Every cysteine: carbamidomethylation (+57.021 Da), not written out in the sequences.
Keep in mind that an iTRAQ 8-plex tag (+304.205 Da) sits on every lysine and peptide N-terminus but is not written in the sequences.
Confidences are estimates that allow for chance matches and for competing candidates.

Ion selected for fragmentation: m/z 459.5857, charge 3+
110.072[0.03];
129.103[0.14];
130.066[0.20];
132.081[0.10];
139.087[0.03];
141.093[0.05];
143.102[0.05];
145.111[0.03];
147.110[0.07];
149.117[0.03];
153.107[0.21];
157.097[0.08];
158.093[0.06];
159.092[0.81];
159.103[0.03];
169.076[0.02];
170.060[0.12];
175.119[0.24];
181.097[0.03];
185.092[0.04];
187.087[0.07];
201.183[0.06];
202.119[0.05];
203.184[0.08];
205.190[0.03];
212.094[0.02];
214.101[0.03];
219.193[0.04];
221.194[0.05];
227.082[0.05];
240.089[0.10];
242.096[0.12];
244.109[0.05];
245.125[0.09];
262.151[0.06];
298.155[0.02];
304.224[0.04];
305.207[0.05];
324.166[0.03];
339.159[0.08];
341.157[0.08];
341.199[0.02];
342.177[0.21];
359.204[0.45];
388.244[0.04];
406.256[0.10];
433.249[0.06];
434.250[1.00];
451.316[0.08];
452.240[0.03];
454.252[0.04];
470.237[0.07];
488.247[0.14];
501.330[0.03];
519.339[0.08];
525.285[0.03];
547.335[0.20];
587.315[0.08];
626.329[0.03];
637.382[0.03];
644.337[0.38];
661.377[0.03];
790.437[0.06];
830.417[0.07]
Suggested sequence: EIWGVEPSR [99%]
Modifications: only the fixed ones
Molecular formula: C55[13C]7H97N16[15N]O18
Explained intensity: 48%
Residues whose order the peaks leave open: E1-I2
Fragment ions: {"y(1)": 175.119, "y(2)": 262.151, "y(3)": 359.204, "y(4)": 488.247, "y(5)": 587.315, "y(6)": 644.337, "y(7)": 830.417, "b(2)": 547.335, "b(4)": 790.437, "y(1)-NH3": 158.093, "y(2)-NH3": 245.125, "y(3)-NH3": 342.177, "y(4)-H2O": 470.237, "y(6)-H2O": 626.329, "int(GV-CO)": 129.103, "int(GV)": 157.097, "int(PS)": 185.092, "int(WG)": 244.109, "immonium W": 159.092}

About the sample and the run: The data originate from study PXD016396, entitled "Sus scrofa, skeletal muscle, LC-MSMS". Species sampled: Sus scrofa domesticus. Experimental condition: run type: fraction series; strain: Duroc x Landrace x Large White crossbred; material: longissimus dorsi skeletal muscle; multiplexed diets: control (1.31% lysine), lysine deficiency (0.83% lysine), lysine rescue, pooled reference; fraction: 12. Digestion: trypsin. Acquisition: HCD on Orbitrap Fusion.